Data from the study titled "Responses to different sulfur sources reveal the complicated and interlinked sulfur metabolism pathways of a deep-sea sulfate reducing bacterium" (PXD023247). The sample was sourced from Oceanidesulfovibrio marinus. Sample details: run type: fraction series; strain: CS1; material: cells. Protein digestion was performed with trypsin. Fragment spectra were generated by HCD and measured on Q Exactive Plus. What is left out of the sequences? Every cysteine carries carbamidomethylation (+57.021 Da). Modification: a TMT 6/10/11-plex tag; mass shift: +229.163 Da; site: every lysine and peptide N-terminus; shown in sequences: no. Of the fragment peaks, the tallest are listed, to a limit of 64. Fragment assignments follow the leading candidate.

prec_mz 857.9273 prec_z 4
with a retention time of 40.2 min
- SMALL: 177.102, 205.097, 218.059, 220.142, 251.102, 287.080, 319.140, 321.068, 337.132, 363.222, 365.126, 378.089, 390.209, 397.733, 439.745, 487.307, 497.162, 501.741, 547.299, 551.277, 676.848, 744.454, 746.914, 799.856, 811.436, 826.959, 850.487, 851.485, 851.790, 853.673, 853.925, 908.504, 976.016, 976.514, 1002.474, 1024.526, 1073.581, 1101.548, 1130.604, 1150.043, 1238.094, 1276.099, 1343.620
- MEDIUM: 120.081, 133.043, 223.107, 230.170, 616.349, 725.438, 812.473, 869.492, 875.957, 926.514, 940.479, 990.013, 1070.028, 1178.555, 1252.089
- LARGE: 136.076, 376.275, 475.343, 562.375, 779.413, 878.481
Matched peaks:
376.275: y1 +K
475.343: y2 +V
562.375: y3 +S
725.438: y4 +Y
363.222: y4(2+)
812.473: y5 +S
869.492: y6 +G
926.514: y7 +G
1073.581: y8 +F
1130.604: y9 +G
1276.099: y18(2+)
487.307: b3 +SGL
616.349: b4 +E
779.413: b5 +Y
878.481: b6 +V
746.914: b9(2+) +PCK
811.436: b10(2+) +E
875.957: b11(2+) +E
940.479: b12(2+) +E
990.013: b13(2+) +V
1070.028: b14(2+) +C
1150.043: b15(2+) +C
1178.555: b16(2+) +G
1252.089: b17(2+) +F
397.733: y5-H2O(2+)
851.485: y6-H2O
908.504: y7-H2O
1343.620: b20-H2O(2+)
850.487: a6
853.673: parent-NH3(4+)
177.102: GF-CO internal
205.097: GF internal
218.059: CG internal
223.107: SY-CO internal
251.102: SY internal
319.140: GFGG internal
321.068: CC internal
365.126: CGF internal
378.089: CCG internal
1002.474: PCKEEE internal
120.081: imm F
133.043: imm C(cam)
136.076: imm Y
230.170: cleaved tag
853.925: parent-NH3(4+)+i
Suggested sequence: SGLEYVPCKEEEVCCGFGGSYSVK (confidence 0.99)
Mods: only the fixed ones | Chemical formula: C141[13C]12H237N32[15N]3O47S3 | Precursor mass error: +2.7 ppm | Backbone bonds with an ion: 19 of 23 | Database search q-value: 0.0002 | Measured neutral mass: 3427.680 Da